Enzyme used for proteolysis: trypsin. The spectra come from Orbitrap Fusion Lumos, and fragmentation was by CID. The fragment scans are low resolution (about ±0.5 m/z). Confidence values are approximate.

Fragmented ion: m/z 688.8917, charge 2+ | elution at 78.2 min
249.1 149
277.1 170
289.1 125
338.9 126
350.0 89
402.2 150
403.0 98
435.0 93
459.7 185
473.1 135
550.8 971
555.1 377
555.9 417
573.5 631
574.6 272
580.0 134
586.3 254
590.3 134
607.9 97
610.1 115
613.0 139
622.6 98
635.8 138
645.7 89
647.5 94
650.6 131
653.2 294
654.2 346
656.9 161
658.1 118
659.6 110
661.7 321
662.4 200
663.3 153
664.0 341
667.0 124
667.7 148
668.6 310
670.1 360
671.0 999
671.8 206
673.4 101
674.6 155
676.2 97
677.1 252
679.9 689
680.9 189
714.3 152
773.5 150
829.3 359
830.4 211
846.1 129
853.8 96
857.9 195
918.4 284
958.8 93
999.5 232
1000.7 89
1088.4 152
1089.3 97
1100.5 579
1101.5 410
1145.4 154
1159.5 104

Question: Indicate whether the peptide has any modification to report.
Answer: No, none.

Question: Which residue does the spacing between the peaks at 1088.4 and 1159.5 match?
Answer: That is a gap of 71.1, so it matches alanine (A) (residue mass 71.0).

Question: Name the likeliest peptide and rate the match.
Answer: YITGLDQLAIAAK 99%

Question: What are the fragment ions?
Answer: a2+ at 249.1; b2+ at 277.1; y3+ at 289.1; a3+ at 350.0; y4+ at 402.2; b4+ at 435.0; y5+ at 473.1; y11++ at 550.8; y6+ at 586.3; p-H2O++ at 679.9; y7+ at 714.3; y8+ at 829.3; y8+ 13C at 830.4; y10+ at 999.5; b10+ at 1088.4; b10+ 13C at 1089.3; y11+ at 1100.5; y11+ 13C at 1101.5; b11+ at 1159.5

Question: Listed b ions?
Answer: b2, b4, b10 and b11.

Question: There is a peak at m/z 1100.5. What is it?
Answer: The ion observed at m/z 1100.5 is y11+. It represents the last 11 residues (TGLDQLAIAAK), charge 1+.

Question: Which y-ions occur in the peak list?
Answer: y3, y4, y5, y6, y7, y8, y10 and y11.

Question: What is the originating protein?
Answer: Dynein axonemal heavy chain 7 (PIBRA_LOCUS3289, A0A9P0X5N8, Pieris brassicae), residues 2543 to 2555 (other genes whose proteins hold it: 1).